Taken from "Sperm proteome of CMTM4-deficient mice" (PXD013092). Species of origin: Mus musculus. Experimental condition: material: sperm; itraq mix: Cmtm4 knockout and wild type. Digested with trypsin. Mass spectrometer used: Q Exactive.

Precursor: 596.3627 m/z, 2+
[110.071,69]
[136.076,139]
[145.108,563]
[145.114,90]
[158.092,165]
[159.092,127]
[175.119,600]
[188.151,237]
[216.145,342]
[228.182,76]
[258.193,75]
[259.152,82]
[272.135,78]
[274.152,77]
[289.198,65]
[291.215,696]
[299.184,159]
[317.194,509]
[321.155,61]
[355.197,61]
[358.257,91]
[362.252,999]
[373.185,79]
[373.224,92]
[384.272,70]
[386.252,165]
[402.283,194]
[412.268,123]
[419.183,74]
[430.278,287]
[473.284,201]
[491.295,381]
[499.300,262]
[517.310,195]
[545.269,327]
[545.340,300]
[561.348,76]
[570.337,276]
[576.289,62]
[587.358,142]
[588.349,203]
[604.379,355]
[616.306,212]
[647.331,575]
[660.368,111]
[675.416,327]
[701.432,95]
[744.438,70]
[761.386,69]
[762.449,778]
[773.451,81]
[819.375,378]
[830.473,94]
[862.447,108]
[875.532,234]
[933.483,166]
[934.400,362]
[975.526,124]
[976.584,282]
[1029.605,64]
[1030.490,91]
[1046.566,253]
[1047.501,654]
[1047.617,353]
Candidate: (+144.10)-ATISALEAK(+144.10) [very strong, 99%]
Mods: an iTRAQ 4-plex tag on the N-terminus and an iTRAQ 4-plex tag on K9
Formula: C47[13C]6H94N12[15N]2O16
Precursor mass error: -0.5 ppm
Matched intensity: 55%
Bonds covered: 8 of 8
Protein: Myosin-10 (Myh10, Q61879)
Protein positions: 1814-1822
Species: Mus musculus
Neutral mass: 1190.711 Da
Explained peaks:
- y1 +K(+144.10), 291.215
- y2 +A, 362.252
- y3 +E, 491.295
- y4 +L, 604.379
- y5 +A, 675.416
- y6 +S, 762.449
- y7 +I, 875.532
- y8 +T, 976.584
- b1 +(+144.10)-A, 216.145
- b2 +T, 317.194
- b3 +I, 430.278
- b4 +S, 517.310
- b5 +A, 588.349
- b6 +L, 701.432
- b7 +E, 830.473
- y3-H2O, 473.284
- y6-H2O, 744.438
- b2-H2O, 299.184
- b3-H2O, 412.268
- b4-H2O, 499.300
- b5-H2O, 570.337
- a1, 188.151
- a2, 289.198
- a3, 402.283
- parent-H2O^2, 587.358
- intact tag, 145.108